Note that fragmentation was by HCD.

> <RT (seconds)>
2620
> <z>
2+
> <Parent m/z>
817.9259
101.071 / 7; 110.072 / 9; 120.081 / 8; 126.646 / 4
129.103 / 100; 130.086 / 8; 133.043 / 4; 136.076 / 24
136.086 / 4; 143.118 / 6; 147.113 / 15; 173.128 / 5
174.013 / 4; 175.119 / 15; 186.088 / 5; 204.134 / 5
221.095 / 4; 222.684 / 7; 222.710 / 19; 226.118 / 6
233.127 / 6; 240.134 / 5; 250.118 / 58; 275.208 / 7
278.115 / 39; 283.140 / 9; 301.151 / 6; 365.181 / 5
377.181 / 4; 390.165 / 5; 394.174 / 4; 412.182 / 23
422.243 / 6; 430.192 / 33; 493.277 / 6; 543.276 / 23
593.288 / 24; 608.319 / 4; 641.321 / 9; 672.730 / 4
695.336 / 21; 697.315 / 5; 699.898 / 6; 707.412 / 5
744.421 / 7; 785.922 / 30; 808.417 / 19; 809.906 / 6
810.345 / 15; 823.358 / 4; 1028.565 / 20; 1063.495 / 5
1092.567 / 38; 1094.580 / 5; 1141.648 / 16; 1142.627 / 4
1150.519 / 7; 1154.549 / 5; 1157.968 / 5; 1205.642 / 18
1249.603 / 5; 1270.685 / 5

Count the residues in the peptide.
15 residues in total.

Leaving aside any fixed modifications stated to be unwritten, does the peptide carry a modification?
Yes, list oxidation on M13.

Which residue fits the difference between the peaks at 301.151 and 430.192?
Subtraction gives 129.041, which matches the residue mass of glutamate (E) (129.043).

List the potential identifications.
1) GDKEIGNIISDAM[Oxidation]KK - almost certain

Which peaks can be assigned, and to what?
147.113 y1+ +K | 275.208 y2+ +K | 422.243 y3+ +M[Oxidation] | 493.277 y4+ +A | 695.336 y6+ +SD | 808.417 y7+ +I | 1092.567 y10+ +GNI | 1205.642 y11+ +I | 301.151 b3+ +GDK | 430.192 b4+ +E | 543.276 b5+ +I | 129.103 y1-H2O+ | 130.086 y1-NH3+ | 744.421 y7-CH4SO+ | 1028.565 y10-CH4SO+ | 1141.648 y11-CH4SO+ | 283.140 b3-H2O+ | 412.182 b4-H2O+ | 697.315 b7-NH3+ | 785.922 parent-CH4SO++

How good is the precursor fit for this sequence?
Compared with the calculated m/z (817.9245), the error amounts to +1.7 ppm.